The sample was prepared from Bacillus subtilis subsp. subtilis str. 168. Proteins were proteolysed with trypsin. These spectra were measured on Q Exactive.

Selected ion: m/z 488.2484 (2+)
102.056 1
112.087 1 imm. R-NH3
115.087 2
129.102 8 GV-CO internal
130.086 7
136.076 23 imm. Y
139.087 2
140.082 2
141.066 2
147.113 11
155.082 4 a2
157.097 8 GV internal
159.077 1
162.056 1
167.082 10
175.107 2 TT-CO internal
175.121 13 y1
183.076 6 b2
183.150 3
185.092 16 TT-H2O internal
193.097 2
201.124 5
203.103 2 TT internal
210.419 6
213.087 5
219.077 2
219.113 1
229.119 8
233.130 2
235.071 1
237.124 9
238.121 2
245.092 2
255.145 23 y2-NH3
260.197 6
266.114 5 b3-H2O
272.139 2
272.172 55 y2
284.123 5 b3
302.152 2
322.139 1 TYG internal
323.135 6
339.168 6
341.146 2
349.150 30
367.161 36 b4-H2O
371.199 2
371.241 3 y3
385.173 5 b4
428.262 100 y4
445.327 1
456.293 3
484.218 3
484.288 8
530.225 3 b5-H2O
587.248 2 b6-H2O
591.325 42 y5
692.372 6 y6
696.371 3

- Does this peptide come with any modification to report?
  Yes, as follows: cyclisation to pyroglutamate on the N-terminus.

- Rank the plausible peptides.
  - (-17.03)-QATTYGVPR (confident)

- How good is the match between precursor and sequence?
  The error is +0.1 ppm, given a calculated m/z of 488.2483.

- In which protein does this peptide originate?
  Elongation factor G (fusA, P80868), residues 122 to 130.

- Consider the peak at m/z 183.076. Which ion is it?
  You are looking at b2 at m/z 183.076, which corresponds to the first 2 residues (QA), charge 1+.

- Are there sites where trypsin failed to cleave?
  There are none.